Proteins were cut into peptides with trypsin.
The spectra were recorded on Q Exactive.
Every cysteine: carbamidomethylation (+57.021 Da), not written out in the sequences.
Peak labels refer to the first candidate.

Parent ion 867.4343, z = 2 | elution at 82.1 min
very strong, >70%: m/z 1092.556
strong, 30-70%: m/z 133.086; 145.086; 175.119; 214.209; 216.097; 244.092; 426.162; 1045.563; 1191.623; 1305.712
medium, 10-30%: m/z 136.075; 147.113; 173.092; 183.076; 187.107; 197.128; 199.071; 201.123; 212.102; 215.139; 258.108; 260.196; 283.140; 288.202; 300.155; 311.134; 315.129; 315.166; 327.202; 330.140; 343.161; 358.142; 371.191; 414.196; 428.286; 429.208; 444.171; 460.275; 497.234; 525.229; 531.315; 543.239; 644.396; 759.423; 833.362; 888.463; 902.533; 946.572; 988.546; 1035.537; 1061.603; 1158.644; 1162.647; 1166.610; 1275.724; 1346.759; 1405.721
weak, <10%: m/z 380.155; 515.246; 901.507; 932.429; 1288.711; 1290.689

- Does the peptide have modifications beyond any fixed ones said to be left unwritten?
  Negative.

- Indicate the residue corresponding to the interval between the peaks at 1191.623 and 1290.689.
  The gap equals 99.066 and corresponds to valine (V), which has a residue mass of 99.068.

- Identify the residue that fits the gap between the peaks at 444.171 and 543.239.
  Observed 99.068, residue mass 99.068, matched to valine (V).

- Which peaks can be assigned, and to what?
  y1	147.113
y2	260.196
y4	460.275
y5	531.315
y6	644.396
y7	759.423
y8	888.463
y9	1035.537
y10	1092.556
y11	1191.623
y12	1290.689
y13	1405.721
b3	258.108
b5	444.171
b6	543.239
b2-H2O	183.076
b4-H2O	311.134
b5-H2O	426.162
b6-H2O	525.229
a2	173.092
a6	515.246
internal-GAD	244.092
internal-DLA	300.155
internal-AGAD	315.129
internal-GADV	343.161
internal-DVVG	371.191

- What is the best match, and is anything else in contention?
  EAGADVVGFEDLAAEIK (confidence 99%)